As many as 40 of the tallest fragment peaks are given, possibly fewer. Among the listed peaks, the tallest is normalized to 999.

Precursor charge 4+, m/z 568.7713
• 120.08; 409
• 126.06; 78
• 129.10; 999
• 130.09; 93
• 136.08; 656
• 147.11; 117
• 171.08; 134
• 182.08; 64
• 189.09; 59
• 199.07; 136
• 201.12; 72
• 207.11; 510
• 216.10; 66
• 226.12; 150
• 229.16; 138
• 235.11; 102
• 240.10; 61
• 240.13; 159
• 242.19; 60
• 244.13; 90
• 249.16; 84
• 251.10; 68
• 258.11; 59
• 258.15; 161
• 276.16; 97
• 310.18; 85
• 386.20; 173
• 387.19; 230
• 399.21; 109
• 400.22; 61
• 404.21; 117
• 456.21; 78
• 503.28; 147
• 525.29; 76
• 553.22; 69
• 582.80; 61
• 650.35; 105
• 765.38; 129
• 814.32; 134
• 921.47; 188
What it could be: {"ESEKNEDYLDKGVDFVQEK": 0.99}
Mods: none
Elemental formula: C98H150N24O38
Calculated monoisotopic mass: 2271.0543 Da
Backbone bonds with an ion: 9 of 18
From protein: DNA damage-responsive protein 48 (AA0117_g6014, A0A177DPF2)
Fragment assignments: 120.08: imm(F), 129.10: y1-18, 130.09: y1-17, 136.08: imm(Y), 147.11: y1, 189.09: a2, 199.07: b2-18, 240.10: int QE-18, 244.13: int DK, 258.11: int QE, 258.15: y2-18, 276.16: y2, 386.20: y3-18, 387.19: y3-17, 400.22: int DKGV, 404.21: y3, 456.21: b4-18, 503.28: y4, 525.29: y9^2, 582.80: y10^2, 650.35: y5, 765.38: y6, 814.32: b7-18, 921.47: y8

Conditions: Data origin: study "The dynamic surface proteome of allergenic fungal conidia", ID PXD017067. Sample conditions: organism: Alternaria alternata; material: resting conidia. Proteins were proteolysed with trypsin. Instrument used: Q Exactive.